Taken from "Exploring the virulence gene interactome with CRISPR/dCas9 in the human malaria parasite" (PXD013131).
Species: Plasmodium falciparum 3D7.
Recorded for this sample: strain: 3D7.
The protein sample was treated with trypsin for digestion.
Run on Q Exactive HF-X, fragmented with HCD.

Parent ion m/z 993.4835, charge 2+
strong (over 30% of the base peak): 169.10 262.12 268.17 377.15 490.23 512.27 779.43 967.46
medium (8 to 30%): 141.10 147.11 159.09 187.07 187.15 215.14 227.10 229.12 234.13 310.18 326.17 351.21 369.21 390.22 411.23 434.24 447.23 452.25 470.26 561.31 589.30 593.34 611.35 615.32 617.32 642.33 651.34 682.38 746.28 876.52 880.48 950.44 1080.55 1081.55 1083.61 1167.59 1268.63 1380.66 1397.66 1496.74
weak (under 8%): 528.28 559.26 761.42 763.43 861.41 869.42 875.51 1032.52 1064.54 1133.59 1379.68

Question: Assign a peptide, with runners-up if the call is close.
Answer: NFDLVETSLPNNNFSFK
How sure: secure, 99%
Alternatives: none found

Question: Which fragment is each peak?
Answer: 147.11 y1 | 234.13 a2 | 262.12 b2 | 377.15 b3 | 490.23 b4 | 528.28 y4 | 589.30 b5 | 642.33 y5 | 950.44 y8-NH3 | 967.46 y8 | 1080.55 y9 | 1081.55 y9 M+1 | 1167.59 y10 | 1268.63 y11 | 1379.68 y12-H2O | 1380.66 y12-NH3 | 1397.66 y12 | 1496.74 y13

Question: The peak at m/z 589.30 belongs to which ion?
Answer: The ion b5 accounts for m/z 589.30: the first 5 residues (NFDLV), charge 1+.